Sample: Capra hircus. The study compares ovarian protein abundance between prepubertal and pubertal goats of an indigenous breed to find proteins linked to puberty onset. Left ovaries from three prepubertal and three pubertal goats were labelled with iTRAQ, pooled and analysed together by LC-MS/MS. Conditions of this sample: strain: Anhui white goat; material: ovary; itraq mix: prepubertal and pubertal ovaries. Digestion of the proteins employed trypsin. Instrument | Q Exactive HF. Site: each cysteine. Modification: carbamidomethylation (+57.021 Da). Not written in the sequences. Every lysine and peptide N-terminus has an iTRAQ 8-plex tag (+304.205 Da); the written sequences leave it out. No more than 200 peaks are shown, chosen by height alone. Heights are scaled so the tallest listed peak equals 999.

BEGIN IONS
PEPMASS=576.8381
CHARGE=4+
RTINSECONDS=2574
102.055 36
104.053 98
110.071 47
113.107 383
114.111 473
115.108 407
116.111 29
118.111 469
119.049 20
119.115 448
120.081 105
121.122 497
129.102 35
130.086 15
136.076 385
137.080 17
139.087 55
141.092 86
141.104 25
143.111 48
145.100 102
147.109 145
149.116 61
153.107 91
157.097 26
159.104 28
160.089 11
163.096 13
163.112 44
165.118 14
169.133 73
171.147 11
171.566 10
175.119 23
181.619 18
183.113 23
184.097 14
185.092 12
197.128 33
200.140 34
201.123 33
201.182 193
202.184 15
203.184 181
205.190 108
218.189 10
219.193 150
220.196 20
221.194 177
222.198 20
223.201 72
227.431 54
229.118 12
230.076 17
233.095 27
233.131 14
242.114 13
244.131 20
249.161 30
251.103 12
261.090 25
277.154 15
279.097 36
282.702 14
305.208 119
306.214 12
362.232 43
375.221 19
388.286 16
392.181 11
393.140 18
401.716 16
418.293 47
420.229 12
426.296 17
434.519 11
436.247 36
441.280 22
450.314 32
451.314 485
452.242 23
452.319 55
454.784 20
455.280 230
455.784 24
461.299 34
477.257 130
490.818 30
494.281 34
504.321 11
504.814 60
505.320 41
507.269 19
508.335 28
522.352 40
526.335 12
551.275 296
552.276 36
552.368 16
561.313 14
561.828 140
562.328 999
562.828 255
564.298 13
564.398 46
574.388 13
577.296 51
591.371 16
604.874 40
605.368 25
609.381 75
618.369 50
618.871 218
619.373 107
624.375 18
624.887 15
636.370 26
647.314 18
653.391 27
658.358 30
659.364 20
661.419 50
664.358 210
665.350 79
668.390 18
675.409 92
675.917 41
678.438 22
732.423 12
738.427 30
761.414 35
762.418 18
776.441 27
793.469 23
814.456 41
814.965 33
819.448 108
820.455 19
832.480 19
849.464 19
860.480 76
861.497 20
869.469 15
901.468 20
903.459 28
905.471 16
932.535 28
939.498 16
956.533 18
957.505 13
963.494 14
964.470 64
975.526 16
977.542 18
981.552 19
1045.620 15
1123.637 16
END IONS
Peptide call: GDKVDILYNNIK
Confidence in the match: strong
Mods: only the fixed ones | Molecular formula: C83[13C]21H174N25[15N]3O29 | Calculated mass: 2303.3617 Da | Mass error: -16.6 ppm | Explained intensity: 55% | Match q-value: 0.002 | Precursor neutral mass: 2303.323 Da
Peak identities:
451.314	y1
564.398	y2
282.702	y2²⁺
678.438	y3
362.232	b1
477.257	b2
455.280	b3²⁺
504.814	b4²⁺
1123.637	b5
562.328	b5²⁺
618.871	b6²⁺
675.409	b7²⁺
661.419	y3-NH3
762.418	int(DKVD)
136.076	Y immonium
305.208	intact tag
113.107	reporter
114.111	reporter
115.108	reporter
116.111	reporter
118.111	reporter
119.115	reporter
121.122	reporter
137.080	Y immonium iso1
306.214	intact tag iso1
452.319	y1 iso1
455.784	b3²⁺ iso1
505.320	b4²⁺ iso1
562.828	b5²⁺ iso1
619.373	b6²⁺ iso1
675.917	b7²⁺ iso1